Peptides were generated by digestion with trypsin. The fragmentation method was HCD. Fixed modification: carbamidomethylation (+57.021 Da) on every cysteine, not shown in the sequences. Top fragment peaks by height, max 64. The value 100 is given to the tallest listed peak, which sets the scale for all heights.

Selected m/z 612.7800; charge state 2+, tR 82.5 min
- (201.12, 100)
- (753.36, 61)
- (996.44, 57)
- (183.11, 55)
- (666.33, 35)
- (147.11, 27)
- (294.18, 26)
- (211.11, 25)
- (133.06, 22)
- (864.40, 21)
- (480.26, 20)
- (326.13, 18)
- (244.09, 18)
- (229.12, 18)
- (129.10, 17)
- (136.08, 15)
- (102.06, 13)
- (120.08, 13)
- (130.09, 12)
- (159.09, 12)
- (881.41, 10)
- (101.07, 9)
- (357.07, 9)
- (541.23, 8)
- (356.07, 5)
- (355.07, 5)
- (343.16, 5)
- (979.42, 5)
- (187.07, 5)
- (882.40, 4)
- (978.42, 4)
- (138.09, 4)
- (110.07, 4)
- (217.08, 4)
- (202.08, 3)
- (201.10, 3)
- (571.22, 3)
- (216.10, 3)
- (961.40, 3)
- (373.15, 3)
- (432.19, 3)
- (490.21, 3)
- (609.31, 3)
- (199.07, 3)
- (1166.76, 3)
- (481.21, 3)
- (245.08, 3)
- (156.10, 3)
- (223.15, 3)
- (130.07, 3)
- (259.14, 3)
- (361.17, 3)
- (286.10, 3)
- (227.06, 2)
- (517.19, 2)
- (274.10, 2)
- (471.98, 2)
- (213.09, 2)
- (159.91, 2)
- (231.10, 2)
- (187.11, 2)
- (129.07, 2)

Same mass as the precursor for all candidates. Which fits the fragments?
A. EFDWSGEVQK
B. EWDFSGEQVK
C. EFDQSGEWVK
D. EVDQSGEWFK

Candidate D. Matched b and y fragment ions: 1 for A, 1 for B, 1 for C and 9 for D.

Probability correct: 99%
Fragment annotation: immonium Q = 101.07, a1 = 102.06, immonium F = 120.08, y1-H2O = 129.10, y1-NH3 = 130.09, y1 = 147.11, immonium W = 159.09, GE internal = 187.07, a2 = 201.12, b2-H2O = 211.11, QS internal = 216.10, b2 = 229.12, DQ internal = 244.09, SGE internal = 274.10, y2 = 294.18, b3-H2O = 326.13, VDQ internal = 343.16, GEW internal = 373.15, y3 = 480.26, y8-NH3^2 = 490.21, b5-H2O = 541.23, y4 = 609.31, y5 = 666.33, y6 = 753.36, y7-NH3 = 864.40, y7 = 881.41, y8-NH3 = 979.42, y8 = 996.44